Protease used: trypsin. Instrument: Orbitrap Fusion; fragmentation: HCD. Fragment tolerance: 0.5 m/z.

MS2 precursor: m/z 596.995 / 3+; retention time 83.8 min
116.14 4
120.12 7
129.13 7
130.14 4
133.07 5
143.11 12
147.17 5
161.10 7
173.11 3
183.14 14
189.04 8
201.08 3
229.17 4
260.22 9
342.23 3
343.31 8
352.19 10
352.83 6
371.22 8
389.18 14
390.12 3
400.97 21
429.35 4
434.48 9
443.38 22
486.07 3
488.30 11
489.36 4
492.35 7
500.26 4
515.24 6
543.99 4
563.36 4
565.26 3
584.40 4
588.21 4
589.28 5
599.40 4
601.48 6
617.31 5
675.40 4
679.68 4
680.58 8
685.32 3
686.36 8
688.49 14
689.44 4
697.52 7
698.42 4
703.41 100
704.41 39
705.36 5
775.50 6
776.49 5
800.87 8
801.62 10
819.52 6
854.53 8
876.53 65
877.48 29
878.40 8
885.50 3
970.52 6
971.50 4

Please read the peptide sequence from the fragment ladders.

Precursor m/z = 596.995, charge = 3+, neutral mass = 1787.963 Da.

With water plus a proton (19.018) as the starting point, the y ladder from the C-terminus reads:
y1 147.17: +128.15 = K/Q
y2 260.22: +113.05 = L/I
y3 389.18: +128.96 = E
y4 488.30: +99.12 = V
y5 601.48: +113.18 = L/I
y6 688.49: +87.01 = S
y7 819.52: +131.03 = M
y8 876.53: +57.01 = G
Difference between MH+ and the last y ion: 912.44 = a gap, left open

In the b series, reading runs from the N-terminus and begins at a proton (1.007):
b2 189.04: +188.03 = a gap that may be G + M, or S + T (this step gives no order)
b4 492.35: +303.31 = a gap that may be F + R, or M(+15.99) + R (this step gives no order)
b5 589.28: +96.93 = P
b6 703.41: +114.13 = N
b(n) 970.52: +267.11 = a gap, left open

Across the two ladders, b 703.41 to the complement of y 876.53: 210.04 = a gap that may be L/I + P (this step gives no order)

Sequence with mass gaps: {188.03}{303.31}PN{210.04}GMSLVEL(K/Q). L stands for leucine or isoleucine, which have the same mass.

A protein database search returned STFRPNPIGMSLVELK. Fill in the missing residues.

- ST: calculated 188.080, observed 188.03
- FR: calculated 303.170, observed 303.31
- PI: calculated 210.137, observed 210.04
Its calculated mass is 1787.960 Da, and the precursor gives 1787.963.

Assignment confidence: confident
Peak labels:
- 120.12: imm(F)
- 129.13: y1-H2O
- 147.17: y1
- 161.10: a2
- 189.04: b2
- 260.22: y2
- 352.19: b6^2
- 389.18: y3
- 390.12: y3 isotope
- 400.97: b7^2
- 488.30: y4
- 489.36: y4 isotope
- 492.35: b4
- 543.99: y10^2
- 584.40: y5-NH3
- 589.28: b5
- 601.48: y5
- 675.40: a6
- 686.36: b6-NH3
- 688.49: y6
- 689.44: y6 isotope
- 703.41: b6
- 704.41: b6 isotope
- 800.87: y14^2
- 819.52: y7
- 876.53: y8
- 877.48: y8 isotope
- 970.52: b9
- 971.50: b9 isotope